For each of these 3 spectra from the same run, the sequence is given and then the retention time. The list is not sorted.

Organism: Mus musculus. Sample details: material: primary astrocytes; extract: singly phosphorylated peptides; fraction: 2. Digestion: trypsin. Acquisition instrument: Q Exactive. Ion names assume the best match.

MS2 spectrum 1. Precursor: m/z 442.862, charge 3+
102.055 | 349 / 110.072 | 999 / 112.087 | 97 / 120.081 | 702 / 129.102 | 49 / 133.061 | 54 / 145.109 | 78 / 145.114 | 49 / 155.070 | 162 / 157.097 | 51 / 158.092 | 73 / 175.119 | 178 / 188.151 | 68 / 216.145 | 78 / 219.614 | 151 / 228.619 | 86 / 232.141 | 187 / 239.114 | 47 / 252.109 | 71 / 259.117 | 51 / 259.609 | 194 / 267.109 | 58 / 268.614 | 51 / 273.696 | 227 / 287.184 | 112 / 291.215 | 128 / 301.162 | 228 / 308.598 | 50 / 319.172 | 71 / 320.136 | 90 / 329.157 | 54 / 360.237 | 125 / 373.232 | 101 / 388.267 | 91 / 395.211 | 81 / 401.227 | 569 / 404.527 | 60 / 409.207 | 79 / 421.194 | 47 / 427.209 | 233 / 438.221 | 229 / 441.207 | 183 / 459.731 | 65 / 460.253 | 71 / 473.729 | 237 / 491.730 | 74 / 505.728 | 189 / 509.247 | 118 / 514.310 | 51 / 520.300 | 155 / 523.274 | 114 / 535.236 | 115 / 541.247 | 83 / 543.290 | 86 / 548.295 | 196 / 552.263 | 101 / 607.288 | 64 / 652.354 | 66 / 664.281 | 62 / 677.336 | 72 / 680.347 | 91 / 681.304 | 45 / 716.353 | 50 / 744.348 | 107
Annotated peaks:
175.119,y1
232.141,y2
216.145,b1
287.184,b2
401.227,b3
548.295,b4
677.336,b5
158.092,y1-NH3
301.162,y3-H3PO4
438.221,y4-H3PO4
219.614,y4-H3PO4²⁺
552.263,y5-H3PO4
681.304,y6-H3PO4
188.151,a1
373.232,a3
520.300,a4
252.109,internal-NH
102.055,imm E
110.072,imm H
112.087,imm R-NH3
120.081,imm F
145.109,whole tag
Possible peptides: {"[iTRAQ4plex]-AANFENHS[Phospho]GR": "99%"}
Elution time: 45.0 minutes

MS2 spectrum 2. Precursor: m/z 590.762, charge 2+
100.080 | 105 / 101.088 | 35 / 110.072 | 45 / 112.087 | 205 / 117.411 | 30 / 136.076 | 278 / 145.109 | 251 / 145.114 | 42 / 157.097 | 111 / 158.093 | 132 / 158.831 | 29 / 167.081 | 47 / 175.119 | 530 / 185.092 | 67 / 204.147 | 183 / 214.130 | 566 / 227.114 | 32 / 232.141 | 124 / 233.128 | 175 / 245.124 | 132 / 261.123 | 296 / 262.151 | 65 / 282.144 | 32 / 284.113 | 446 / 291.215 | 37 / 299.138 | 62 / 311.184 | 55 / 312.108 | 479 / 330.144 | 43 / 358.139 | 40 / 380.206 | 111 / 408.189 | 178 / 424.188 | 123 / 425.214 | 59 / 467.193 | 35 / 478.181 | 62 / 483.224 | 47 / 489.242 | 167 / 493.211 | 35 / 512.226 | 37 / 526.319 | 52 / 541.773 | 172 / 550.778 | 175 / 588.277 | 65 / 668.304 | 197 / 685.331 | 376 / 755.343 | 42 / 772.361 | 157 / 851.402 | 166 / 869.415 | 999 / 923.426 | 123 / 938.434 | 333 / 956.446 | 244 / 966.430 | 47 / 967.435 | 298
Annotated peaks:
175.119,y1
262.151,y2
425.214,y3
588.277,y4
685.331,y5
772.361,y6
869.415,y7
312.108,b1
158.093,y1-NH3
245.124,y2-NH3
408.189,y3-NH3
668.304,y5-NH3
755.343,y6-NH3
851.402,y7-H2O
311.184,b2-H3PO4
478.181,b3-H2O
284.113,a1
541.773,precursor-H3PO4²⁺
157.097,internal-PS-CO
167.081,internal-PS-H2O
185.092,internal-PS
233.128,internal-PY-CO
261.123,internal-PY
282.144,internal-PSP
424.188,internal-PYY
112.087,imm R-NH3
136.076,imm Y
145.109,whole tag
Possible peptides: {"[iTRAQ4plex]-S[Phospho]PSPYYSR": "99%"}
Elution time: 59.4 minutes

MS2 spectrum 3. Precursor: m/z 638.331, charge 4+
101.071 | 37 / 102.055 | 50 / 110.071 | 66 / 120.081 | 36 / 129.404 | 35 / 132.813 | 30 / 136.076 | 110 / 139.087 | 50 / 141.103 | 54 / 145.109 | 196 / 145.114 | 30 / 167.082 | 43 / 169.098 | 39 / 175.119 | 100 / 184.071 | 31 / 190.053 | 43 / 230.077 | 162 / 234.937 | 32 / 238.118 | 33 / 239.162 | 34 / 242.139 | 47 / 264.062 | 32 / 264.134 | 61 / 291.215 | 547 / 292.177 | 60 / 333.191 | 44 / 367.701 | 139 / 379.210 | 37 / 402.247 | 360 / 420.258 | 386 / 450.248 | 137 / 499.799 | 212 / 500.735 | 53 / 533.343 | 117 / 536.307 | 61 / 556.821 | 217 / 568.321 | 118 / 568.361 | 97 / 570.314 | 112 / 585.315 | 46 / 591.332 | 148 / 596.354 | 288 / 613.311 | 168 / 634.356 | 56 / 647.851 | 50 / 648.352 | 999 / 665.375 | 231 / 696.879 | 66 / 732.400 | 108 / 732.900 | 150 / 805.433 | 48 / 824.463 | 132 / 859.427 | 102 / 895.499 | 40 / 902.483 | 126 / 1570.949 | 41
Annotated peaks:
291.215,y1
420.258,y2
533.343,y3
292.177,b1
379.210,b2
450.248,b3
613.311,b4
499.799,b6²⁺
556.821,b7²⁺
402.247,y2-H2O
859.427,y6-NH3
570.314,y9-H2O²⁺
591.332,b8-H3PO4²⁺
648.352,b9-H3PO4²⁺
696.879,b10-H3PO4²⁺
732.400,b11-H3PO4²⁺
585.315,a4
141.103,internal-PA-CO
169.098,internal-PA
230.077,internal-ND
102.055,imm E
120.081,imm F
136.076,imm Y
145.109,whole tag
732.900,b11-H3PO4²⁺ isotope
Possible peptides: {"[iTRAQ4plex]-FSAYIK[iTRAQ4plex]NS[Phospho]NPALNDNLEK[iTRAQ4plex]": "99%"}
Elution time: 112.5 minutes